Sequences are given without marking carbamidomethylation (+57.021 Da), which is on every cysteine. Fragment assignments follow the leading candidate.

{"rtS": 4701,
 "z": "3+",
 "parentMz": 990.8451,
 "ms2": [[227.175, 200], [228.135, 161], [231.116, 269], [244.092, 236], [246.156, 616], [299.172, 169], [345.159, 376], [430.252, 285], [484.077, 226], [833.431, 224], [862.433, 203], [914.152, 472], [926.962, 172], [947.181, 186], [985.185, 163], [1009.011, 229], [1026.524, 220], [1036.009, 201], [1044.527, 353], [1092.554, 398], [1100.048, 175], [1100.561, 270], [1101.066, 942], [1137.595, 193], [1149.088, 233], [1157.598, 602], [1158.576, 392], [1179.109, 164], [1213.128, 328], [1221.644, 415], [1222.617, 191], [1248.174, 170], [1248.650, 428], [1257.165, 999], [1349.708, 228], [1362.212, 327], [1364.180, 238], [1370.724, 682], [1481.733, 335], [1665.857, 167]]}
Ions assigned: 246.156 y2 +AR; 1009.011 y16²⁺; 1044.527 y17²⁺ +A; 1101.066 y18²⁺ +I; 1221.644 y20²⁺ +QI; 1257.165 y21²⁺ +A; 1370.724 y24²⁺ +GGI; 914.152 y24³⁺; 231.116 b2 +MV; 345.159 b4 +GG; 1036.009 y17-NH3²⁺; 1092.554 y18-NH3²⁺; 1149.088 y19-NH3²⁺; 1213.128 y20-NH3²⁺; 1248.650 y21-NH3²⁺; 1362.212 y24-NH3²⁺; 1026.524 b19-NH3²⁺; 985.185 p-NH3³⁺; 227.175 int(II); 228.135 int(GGI); 299.172 int(GGIA)
Top hit: MVGGIAQIIAAQEEMLRKERELEEAR
Reliability: fairly confident, 90%
Calculated mass: 2969.5427 Da | Precursor error: -9.8 ppm | Explained intensity: 64% | Protein match: Talin-1 (TLN1, Q9Y490) | Residues whose order the peaks leave open: M1-V2, Q7-I8, A11-E24, A25-R26

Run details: Species: Homo sapiens. Recorded for this sample: clinical group: rheumatoid arthritis; material: CD14+ monocytes; method: LC-MS/MS Q Exactive. The peptides come from proteins digested with trypsin. Fragmentation = HCD.